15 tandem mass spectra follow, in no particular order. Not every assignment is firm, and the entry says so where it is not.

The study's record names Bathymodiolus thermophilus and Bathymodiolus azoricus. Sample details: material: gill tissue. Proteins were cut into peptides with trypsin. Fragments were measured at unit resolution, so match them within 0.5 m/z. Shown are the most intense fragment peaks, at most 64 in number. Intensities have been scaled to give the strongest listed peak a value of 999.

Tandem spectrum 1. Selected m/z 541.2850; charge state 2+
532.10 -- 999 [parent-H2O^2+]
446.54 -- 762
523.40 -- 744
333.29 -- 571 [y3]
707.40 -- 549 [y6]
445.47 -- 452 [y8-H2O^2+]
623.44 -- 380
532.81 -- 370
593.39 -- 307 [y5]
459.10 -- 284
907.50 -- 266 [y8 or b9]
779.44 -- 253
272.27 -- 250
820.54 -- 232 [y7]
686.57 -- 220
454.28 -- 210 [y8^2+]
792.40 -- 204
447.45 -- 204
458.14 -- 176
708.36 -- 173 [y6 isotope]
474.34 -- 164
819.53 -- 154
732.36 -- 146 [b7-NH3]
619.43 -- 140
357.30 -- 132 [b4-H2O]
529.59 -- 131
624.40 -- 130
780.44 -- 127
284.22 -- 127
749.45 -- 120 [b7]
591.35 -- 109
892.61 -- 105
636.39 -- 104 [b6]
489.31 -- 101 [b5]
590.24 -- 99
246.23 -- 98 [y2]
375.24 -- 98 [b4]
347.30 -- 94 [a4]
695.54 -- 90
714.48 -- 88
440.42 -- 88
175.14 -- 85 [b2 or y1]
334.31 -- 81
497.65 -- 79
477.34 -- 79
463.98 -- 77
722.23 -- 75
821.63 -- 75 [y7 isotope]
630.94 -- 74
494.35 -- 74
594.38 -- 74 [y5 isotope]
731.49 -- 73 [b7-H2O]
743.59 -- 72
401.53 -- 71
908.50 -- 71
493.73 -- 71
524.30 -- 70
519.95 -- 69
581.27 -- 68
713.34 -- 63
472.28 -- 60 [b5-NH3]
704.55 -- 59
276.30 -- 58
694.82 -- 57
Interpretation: SSSLNFISAR
Match probability: 99%
Precursor error: -0.9 ppm

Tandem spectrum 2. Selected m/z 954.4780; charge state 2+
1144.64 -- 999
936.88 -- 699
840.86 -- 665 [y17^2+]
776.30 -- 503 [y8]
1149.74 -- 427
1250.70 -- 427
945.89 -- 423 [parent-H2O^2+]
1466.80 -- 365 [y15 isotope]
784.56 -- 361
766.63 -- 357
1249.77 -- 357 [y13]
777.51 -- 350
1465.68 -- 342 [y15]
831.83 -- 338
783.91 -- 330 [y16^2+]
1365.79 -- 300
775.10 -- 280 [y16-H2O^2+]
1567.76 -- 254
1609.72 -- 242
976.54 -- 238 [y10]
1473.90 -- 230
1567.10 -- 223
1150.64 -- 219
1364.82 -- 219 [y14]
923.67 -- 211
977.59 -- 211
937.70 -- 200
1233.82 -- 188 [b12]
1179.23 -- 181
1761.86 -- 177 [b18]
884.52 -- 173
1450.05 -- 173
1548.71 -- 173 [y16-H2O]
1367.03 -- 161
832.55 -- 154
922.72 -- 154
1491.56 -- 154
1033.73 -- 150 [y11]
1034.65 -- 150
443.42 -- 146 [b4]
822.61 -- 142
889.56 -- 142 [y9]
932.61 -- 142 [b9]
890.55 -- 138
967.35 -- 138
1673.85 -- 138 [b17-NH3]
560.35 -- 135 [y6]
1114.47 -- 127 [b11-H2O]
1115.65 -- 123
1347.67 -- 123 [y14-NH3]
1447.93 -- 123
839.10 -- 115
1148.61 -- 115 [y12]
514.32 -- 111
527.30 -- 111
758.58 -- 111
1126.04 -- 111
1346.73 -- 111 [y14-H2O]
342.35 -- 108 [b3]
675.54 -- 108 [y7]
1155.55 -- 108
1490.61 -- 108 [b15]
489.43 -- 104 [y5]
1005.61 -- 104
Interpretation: DIITTDTN[Deamidated]GSITDAASLAK
Match probability: 95%
Precursor error: +2.3 ppm

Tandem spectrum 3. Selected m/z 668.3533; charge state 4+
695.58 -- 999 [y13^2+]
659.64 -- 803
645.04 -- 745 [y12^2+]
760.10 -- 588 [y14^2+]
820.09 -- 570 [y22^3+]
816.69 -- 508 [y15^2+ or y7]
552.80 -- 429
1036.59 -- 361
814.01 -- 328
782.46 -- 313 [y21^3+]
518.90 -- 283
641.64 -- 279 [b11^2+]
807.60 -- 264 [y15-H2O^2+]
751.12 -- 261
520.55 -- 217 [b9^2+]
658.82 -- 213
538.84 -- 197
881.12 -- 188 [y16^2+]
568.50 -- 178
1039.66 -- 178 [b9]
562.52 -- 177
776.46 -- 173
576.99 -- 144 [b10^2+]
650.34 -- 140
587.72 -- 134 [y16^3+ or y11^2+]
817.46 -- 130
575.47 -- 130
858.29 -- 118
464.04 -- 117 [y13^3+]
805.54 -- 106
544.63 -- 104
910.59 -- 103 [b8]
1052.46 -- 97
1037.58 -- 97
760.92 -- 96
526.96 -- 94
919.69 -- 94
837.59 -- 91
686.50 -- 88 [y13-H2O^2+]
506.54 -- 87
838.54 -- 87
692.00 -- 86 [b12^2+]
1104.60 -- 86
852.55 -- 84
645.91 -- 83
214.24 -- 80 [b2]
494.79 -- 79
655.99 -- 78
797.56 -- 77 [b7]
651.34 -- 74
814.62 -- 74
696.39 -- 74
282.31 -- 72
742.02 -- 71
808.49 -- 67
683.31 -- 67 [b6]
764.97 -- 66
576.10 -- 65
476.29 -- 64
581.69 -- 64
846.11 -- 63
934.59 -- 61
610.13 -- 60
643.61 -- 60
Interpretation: VNLDKLNIELETN[Deamidated]GSVNAEEAIKR
Match probability: 20%
Competing matches: VNLDKLNIELETNGSVN[Deamidated]AEEAIKR 15%
Positional isomers that this scan does not fully resolve.

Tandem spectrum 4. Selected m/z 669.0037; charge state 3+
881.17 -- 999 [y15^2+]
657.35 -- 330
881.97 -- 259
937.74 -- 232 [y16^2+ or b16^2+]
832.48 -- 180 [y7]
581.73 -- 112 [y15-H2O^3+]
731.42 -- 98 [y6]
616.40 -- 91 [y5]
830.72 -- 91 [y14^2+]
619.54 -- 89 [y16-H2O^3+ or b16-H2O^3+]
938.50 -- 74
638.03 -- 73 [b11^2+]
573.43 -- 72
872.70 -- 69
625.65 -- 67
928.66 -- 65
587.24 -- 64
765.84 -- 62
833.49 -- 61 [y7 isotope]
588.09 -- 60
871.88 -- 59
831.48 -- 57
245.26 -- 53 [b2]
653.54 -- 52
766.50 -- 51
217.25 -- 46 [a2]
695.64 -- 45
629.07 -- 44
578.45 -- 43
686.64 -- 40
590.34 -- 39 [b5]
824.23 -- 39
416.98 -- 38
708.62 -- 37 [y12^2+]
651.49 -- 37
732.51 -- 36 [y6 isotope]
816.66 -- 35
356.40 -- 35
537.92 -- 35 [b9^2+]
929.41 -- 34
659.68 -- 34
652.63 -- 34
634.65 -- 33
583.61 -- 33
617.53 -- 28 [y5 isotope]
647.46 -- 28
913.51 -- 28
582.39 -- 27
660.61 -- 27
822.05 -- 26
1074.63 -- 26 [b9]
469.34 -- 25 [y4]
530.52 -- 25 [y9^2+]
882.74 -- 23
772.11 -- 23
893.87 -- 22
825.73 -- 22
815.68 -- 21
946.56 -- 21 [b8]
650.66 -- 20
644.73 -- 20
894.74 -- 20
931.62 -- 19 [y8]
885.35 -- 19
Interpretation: MLTEN[Deamidated]QIDKVTDFIHSL
Match probability: 90%
Competing matches: MLTENQ[Deamidated]IDKVTDFIHSL 10%
Positional isomers that this scan does not fully resolve.
Precursor error: +0.9 ppm

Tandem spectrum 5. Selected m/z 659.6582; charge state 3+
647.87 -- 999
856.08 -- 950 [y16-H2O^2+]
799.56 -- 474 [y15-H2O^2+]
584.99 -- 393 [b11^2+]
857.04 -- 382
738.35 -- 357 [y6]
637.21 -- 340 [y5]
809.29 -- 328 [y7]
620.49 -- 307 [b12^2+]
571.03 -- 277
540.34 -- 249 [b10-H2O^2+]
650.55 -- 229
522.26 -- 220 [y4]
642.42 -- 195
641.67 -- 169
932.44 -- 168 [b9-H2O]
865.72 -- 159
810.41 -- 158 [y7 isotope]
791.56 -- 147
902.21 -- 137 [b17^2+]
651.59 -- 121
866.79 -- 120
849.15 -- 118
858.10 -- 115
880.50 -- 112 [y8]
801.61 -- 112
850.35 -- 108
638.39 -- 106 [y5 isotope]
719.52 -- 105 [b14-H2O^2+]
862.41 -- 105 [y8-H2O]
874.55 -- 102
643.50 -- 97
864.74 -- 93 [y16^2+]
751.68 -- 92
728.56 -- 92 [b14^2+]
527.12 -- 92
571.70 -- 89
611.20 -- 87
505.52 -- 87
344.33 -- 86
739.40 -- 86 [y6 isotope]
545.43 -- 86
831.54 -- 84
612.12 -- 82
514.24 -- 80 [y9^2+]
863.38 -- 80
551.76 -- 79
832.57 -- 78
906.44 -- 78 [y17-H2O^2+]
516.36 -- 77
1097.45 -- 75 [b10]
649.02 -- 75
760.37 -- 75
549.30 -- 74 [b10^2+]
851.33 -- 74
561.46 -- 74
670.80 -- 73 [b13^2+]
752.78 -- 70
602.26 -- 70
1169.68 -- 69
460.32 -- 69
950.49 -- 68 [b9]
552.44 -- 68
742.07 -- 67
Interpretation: FTLN[Deamidated]GTTLTFAATDFEAR
Match probability: 80%

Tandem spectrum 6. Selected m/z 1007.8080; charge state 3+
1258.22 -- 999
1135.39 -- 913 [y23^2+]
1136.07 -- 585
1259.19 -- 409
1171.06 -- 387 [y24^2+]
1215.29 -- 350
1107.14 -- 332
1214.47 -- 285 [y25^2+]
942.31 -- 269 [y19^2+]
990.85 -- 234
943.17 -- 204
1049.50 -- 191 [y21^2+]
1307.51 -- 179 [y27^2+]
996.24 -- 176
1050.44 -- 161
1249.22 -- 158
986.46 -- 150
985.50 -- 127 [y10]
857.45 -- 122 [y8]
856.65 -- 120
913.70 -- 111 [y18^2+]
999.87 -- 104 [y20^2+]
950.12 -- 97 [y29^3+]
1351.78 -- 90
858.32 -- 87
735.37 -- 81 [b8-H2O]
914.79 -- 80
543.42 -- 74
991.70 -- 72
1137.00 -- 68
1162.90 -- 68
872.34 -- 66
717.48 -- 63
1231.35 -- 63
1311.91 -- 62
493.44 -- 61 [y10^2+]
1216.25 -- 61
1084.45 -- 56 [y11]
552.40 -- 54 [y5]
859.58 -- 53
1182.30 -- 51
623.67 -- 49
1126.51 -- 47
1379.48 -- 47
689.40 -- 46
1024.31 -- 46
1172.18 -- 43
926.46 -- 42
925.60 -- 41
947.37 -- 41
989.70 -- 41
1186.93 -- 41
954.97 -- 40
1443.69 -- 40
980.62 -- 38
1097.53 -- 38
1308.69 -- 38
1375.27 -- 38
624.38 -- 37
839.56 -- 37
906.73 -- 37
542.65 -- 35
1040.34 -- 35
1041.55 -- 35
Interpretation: SSFSVSSAGDVN[Deamidated]GDGLDDLIVGAPHAGFNSK
Match probability: 65%
Competing matches: SSFSVSSAGDVNGDGLDDLIVGAPHAGFN[Deamidated]SK 10%
Positional isomers that this scan does not fully resolve.

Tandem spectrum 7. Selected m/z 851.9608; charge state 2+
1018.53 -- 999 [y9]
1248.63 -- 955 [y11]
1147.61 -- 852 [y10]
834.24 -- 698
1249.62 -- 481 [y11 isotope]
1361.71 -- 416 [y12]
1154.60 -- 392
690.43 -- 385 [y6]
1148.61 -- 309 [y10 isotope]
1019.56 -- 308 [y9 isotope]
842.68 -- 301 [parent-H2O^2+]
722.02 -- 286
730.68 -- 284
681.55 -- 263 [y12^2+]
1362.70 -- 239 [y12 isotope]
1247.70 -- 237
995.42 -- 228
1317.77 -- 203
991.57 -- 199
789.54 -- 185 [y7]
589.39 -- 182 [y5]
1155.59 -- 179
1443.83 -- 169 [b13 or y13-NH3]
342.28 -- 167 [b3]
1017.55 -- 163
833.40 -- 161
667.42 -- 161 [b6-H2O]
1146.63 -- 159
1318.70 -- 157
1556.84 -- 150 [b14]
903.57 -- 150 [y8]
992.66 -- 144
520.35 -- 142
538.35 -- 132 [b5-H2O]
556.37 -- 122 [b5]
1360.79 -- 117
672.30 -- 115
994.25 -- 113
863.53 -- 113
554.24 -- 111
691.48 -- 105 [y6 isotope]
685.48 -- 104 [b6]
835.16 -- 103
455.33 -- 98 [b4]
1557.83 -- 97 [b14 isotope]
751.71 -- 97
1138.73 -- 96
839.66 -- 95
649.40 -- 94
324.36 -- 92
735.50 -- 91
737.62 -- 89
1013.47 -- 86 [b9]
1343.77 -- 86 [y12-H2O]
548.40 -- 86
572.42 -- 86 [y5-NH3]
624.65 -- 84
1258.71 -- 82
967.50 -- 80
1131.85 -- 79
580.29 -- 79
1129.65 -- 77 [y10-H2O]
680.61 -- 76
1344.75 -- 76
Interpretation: ELVLTEN[Deamidated]NVTTEVLK
Match probability: 95%
Competing matches: ELVLTENN[Deamidated]VTTEVLK 5%
Positional isomers that this scan does not fully resolve.
Precursor error: +2.0 ppm

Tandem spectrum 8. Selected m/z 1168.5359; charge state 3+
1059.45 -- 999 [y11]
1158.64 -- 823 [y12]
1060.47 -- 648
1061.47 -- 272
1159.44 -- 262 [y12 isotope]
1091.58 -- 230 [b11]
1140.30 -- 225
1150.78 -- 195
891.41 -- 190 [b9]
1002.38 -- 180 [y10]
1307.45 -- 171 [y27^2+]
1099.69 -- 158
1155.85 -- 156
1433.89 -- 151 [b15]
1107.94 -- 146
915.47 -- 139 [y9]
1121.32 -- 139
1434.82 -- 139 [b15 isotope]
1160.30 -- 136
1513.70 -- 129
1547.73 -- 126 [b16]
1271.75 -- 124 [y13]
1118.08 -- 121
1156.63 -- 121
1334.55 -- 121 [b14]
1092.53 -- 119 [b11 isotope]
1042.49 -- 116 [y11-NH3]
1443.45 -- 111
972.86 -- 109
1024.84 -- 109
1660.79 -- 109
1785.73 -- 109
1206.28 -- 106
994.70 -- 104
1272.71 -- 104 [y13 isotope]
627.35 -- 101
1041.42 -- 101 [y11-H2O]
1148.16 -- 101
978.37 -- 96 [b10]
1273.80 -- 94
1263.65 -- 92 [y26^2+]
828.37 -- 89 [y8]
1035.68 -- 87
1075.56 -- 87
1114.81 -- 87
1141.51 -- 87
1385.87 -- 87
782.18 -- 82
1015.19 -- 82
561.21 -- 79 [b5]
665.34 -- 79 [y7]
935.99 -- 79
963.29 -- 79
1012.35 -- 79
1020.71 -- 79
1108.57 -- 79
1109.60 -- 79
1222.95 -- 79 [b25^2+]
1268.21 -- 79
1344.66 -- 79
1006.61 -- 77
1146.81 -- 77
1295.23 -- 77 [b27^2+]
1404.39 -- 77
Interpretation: SSDRN[Deamidated]GSSVSLAGDVNGDGLDDLIVGSSYADSSTGK
Match probability: 80%

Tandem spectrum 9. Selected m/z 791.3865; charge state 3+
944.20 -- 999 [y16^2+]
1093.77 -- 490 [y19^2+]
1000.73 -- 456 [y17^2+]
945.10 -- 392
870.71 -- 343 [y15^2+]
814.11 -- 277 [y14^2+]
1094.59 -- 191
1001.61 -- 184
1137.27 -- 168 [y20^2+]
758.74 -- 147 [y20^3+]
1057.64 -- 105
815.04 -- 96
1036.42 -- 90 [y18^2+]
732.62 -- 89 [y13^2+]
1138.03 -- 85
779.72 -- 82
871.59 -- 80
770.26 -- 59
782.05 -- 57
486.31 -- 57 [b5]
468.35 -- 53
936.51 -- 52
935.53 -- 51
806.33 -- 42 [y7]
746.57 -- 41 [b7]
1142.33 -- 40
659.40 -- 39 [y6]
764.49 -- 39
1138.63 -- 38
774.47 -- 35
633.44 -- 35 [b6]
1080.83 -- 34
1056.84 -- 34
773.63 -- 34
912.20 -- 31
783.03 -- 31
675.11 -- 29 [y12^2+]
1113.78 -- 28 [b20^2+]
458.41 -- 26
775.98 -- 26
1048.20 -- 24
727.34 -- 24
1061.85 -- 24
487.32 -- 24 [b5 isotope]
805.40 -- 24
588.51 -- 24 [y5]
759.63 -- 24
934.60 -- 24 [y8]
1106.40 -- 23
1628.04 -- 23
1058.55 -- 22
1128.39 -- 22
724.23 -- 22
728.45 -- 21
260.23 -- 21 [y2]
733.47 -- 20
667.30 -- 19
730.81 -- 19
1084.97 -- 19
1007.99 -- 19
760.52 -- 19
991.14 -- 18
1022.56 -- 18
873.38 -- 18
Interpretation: VSN[Deamidated]AIFIYDKDGNQM[Oxidation]ANVDLK
Match probability: 55%
Competing matches: VSNAIFIYDKDGN[Deamidated]QM[Oxidation]ANVDLK 20%; VSNAIFIYDKDGNQ[Deamidated]M[Oxidation]ANVDLK 15%
Positional isomers that this scan does not fully resolve.

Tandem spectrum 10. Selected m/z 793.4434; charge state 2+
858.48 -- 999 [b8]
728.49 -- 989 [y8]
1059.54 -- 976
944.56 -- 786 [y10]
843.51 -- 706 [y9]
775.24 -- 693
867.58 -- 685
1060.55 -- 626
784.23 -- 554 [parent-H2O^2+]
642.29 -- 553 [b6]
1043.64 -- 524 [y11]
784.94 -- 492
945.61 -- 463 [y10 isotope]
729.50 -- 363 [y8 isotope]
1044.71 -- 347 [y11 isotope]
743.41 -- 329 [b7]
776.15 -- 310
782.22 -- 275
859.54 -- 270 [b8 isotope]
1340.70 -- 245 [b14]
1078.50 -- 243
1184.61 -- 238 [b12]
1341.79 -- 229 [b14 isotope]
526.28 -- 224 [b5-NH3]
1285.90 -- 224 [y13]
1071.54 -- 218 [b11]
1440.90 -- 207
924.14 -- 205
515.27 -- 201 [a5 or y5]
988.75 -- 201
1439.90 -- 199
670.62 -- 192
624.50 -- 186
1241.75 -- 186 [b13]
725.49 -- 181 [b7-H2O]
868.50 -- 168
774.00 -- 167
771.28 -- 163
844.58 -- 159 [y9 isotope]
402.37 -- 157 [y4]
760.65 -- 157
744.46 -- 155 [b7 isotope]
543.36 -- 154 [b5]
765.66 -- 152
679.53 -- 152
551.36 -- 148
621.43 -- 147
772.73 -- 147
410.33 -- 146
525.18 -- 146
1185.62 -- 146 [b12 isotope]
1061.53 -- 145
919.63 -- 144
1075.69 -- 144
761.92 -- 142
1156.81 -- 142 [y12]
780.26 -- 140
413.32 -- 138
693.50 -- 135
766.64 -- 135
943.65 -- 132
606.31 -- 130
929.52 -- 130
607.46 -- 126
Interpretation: KGDEIVTN[Deamidated]GGVIGVVK
Match probability: 99%
Precursor error: -0.0 ppm

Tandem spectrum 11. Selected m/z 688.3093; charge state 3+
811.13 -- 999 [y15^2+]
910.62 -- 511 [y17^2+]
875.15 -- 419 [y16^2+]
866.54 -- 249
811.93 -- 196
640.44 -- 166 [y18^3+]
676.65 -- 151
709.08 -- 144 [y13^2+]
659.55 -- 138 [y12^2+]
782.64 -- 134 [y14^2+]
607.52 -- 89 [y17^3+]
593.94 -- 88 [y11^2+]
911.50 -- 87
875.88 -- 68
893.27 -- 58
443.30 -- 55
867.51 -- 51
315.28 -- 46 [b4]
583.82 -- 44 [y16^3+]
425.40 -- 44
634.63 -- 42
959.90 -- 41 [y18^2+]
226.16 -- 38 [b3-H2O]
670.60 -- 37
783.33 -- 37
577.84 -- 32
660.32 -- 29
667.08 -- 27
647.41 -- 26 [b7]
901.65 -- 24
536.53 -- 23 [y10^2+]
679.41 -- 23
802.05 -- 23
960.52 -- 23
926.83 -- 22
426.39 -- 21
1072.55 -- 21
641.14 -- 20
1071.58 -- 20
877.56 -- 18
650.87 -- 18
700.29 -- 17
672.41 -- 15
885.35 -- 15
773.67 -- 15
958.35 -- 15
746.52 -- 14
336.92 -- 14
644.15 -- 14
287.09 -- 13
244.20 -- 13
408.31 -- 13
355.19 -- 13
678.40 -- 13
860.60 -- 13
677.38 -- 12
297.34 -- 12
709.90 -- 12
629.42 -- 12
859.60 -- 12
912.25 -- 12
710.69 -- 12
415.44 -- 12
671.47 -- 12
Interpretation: GSVAQGFVMN[Deamidated]GENVEDHSGK
Match probability: 90%
Precursor error: -0.1 ppm

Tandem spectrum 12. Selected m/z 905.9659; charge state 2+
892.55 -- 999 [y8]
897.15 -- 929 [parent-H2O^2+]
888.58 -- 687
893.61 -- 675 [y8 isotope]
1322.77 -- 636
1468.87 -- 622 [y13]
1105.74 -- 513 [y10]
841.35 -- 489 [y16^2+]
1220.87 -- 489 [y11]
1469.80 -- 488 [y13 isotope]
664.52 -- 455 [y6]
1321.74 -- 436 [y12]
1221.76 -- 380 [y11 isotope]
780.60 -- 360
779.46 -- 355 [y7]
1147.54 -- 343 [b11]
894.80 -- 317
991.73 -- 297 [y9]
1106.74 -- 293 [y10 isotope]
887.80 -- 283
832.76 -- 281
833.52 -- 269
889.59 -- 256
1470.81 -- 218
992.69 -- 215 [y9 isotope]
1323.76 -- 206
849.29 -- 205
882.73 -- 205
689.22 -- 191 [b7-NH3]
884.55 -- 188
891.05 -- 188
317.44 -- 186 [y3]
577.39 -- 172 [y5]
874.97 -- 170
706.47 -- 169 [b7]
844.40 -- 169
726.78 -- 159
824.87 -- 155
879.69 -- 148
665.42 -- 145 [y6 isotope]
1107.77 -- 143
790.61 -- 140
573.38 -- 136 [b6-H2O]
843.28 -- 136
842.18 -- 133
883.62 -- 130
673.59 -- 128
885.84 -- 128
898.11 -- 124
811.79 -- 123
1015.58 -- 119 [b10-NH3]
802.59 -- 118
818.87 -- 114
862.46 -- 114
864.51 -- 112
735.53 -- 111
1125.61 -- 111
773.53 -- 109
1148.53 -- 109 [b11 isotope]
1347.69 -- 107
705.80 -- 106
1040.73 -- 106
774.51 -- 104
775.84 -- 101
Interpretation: Q[Deamidated]GGVFTDNVIDSFIGLK
Match probability: 60%
Competing matches: QGGVFTDN[Deamidated]VIDSFIGLK 25%
Positional isomers that this scan does not fully resolve.

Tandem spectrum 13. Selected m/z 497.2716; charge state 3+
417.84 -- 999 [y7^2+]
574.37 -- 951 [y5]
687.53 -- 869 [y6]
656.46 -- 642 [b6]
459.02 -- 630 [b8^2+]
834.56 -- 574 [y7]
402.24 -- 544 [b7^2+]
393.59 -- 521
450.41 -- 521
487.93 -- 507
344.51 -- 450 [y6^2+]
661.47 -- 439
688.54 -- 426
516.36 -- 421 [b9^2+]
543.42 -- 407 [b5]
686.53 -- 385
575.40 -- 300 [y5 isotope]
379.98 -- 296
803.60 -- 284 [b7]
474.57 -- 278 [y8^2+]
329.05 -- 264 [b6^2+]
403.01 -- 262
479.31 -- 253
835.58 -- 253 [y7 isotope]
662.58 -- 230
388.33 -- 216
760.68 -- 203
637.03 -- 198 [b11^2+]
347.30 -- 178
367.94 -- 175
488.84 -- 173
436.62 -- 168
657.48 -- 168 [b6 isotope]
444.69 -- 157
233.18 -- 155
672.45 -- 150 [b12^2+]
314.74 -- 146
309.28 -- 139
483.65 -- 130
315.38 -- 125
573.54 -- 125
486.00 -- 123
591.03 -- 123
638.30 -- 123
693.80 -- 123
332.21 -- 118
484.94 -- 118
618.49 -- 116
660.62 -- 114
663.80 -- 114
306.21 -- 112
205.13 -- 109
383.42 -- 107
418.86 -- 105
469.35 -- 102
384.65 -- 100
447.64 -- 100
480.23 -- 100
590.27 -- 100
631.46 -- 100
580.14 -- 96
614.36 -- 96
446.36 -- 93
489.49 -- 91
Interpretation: NKN[Deamidated]NALFLDLQAK
Match probability: 40%
Competing matches: NKNN[Deamidated]ALFLDLQAK 30%; N[Deamidated]KNNALFLDLQAK 25%
Positional isomers that this scan does not fully resolve.

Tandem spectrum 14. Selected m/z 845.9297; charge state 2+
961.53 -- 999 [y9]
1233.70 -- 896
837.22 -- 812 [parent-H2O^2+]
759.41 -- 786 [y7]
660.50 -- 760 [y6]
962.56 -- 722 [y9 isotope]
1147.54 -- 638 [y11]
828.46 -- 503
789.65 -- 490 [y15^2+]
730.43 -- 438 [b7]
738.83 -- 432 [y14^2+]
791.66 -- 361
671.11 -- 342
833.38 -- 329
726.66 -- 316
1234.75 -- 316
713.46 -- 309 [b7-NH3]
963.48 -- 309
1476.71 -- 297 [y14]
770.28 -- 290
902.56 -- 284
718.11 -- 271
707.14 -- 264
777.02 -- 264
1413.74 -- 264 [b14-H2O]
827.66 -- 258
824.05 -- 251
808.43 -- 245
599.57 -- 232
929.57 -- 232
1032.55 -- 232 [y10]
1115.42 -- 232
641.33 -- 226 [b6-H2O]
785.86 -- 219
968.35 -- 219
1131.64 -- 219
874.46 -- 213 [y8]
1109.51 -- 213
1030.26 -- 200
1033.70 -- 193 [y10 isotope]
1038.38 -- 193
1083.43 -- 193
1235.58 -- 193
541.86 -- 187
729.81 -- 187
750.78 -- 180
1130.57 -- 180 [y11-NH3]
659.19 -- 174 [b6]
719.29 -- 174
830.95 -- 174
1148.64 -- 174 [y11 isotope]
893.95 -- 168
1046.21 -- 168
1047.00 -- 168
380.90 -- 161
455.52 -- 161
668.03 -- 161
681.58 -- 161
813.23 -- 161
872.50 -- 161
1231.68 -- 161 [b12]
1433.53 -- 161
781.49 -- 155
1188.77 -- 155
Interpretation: ITNQSN[Deamidated]ASDVSIAEIK
Match probability: 80%
Competing matches: ITN[Deamidated]QSNASDVSIAEIK 10%
Positional isomers that this scan does not fully resolve.

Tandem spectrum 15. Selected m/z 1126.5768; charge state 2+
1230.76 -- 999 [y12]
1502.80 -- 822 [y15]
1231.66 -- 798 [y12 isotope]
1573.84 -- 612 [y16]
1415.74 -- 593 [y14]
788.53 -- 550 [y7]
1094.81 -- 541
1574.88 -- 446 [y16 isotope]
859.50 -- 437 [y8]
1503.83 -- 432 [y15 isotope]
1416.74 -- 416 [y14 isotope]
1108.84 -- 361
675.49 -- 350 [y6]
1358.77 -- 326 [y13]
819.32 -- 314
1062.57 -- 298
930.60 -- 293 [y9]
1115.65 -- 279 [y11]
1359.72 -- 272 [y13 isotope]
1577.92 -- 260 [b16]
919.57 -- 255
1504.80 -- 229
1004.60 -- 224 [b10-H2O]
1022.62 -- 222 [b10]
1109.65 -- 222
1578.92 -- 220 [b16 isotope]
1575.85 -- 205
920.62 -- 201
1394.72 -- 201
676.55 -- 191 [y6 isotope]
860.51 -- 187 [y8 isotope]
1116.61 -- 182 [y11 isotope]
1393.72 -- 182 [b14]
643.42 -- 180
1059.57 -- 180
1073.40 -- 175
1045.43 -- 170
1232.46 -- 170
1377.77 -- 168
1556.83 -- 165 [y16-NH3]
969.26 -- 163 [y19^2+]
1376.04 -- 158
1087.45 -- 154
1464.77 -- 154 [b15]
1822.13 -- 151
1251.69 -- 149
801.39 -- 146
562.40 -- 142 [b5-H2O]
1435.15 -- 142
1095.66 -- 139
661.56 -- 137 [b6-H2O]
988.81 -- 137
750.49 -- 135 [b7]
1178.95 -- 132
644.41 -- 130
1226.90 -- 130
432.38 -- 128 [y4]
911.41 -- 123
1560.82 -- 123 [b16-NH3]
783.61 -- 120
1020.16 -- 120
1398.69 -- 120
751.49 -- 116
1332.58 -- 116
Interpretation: TLTYTVASGQN[Deamidated]GQAAINETALK
Match probability: 50%
Competing matches: TLTYTVASGQNGQ[Deamidated]AAINETALK 45%
Positional isomers that this scan does not fully resolve.